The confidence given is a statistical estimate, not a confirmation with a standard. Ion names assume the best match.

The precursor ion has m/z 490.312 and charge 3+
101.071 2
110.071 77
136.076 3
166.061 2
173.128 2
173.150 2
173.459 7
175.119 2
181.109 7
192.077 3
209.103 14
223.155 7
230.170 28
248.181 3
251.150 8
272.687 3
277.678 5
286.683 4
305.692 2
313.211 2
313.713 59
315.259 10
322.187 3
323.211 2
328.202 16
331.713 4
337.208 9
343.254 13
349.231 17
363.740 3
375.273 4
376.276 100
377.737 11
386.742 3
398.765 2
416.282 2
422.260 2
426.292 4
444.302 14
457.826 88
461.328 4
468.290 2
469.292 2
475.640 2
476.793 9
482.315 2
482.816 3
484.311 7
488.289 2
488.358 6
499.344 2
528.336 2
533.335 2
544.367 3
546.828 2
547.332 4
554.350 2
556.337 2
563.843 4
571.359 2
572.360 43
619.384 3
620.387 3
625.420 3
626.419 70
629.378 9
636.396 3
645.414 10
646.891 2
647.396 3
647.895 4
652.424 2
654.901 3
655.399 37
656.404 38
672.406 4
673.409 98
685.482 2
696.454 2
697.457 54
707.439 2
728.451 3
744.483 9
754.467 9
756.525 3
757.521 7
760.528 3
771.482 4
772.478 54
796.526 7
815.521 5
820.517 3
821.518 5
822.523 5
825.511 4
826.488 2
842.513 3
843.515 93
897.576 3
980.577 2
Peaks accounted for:
376.28 y1 +K(tmt)
626.42 y3 +HL
313.71 y3 2+
697.46 y4 +A
349.23 y4 2+
796.53 y5 +V
398.77 y5 2+
897.58 y6 +T
563.84 y8 2+ +TQ
343.25 b1 +(tmt)-L
444.30 b2 +T
572.36 b3 +Q
673.41 b4 +T
772.48 b5 +V
843.52 b6 +A
980.58 b7 +H
547.33 b8 2+ +L
426.29 b2-H2O
554.35 b3-H2O
655.40 b4-H2O
754.47 b5-H2O
825.51 b6-H2O
826.49 b6-NH3
315.26 a1
544.37 a3
645.41 a4
744.48 a5
815.52 a6
484.31 precursor-H2O 3+
181.11 internal AH-CO
209.10 internal AH
223.16 internal HL-CO
251.15 internal HL
322.19 internal AHL
101.07 imm. Q
110.07 imm. H
230.17 cleaved tag
Peptide candidates:
  (tmt)-LTQTVAHLK(tmt) [0.99]
PTMs: a TMT 6/10/11-plex tag on the N-terminus and a TMT 6/10/11-plex tag on K9 | Intensity explained: 72% | Cleavages seen: 8 of 8 | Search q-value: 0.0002 | Protein: Ubiquitin-like protein ISG15 (ISG15, P05161) | Location: 100-108 | Protein's organism: Homo sapiens | Precursor neutral mass: 1467.914 Da | Order not shown by the fragments: none

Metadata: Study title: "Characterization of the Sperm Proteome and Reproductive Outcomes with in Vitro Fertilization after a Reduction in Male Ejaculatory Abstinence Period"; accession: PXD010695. The sample analysed here came from Homo sapiens. Recorded for this sample: material: sperm from semen; clinical group: normal. Protease used: trypsin. Acquisition details: instrument Orbitrap Fusion, fragmentation HCD.